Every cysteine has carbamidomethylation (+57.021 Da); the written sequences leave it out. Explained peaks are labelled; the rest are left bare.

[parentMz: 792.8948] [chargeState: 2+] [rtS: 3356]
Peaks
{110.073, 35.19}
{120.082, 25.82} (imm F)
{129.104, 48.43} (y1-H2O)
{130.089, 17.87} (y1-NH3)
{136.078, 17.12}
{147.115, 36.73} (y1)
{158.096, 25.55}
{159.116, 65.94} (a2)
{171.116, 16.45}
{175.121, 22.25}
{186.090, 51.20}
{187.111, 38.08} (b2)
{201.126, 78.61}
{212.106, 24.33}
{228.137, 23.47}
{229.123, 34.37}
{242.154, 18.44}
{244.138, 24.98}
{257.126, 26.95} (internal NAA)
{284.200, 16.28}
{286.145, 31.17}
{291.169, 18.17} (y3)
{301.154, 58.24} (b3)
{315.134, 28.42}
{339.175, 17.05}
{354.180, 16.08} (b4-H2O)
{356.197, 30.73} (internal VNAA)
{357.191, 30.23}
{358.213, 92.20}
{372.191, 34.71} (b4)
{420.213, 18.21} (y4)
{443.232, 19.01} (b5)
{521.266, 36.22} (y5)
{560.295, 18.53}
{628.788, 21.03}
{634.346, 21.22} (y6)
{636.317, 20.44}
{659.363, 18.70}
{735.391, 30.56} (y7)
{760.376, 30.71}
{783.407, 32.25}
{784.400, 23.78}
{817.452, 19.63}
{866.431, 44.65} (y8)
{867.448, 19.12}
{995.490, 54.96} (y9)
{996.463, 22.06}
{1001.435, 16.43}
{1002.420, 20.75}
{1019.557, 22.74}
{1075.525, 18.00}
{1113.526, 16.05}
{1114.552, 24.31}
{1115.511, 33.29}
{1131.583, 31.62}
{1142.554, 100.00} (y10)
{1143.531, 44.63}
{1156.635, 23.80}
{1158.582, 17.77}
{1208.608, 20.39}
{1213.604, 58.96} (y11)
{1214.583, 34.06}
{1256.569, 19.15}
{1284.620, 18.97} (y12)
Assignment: SVNAAFEMTLTEGSK
Confidence: 0.99
Mods: none; Elemental formula: C67H109N17O25S; Theoretical neutral mass: 1583.7501 Da; Share of listed intensity explained: 42%; Protein: Enoyl-CoA hydratase, mitochondrial (ECHS1, P30084); Residues: 243-257; Protein's organism: Homo sapiens; Precursor neutral mass: 1583.775 Da; Cleavage: one end was not made by the enzyme; Stretches of unproven order: S1-V2, G13-S14

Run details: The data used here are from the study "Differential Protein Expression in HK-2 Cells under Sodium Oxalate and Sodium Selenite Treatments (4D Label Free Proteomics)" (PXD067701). Biological source: Homo sapiens. The sample: strain: HK-2; material: cells; treatment: sodium oxalate. For digestion, trypsin was used. Spectra from Q Exactive, fragmentation method HCD.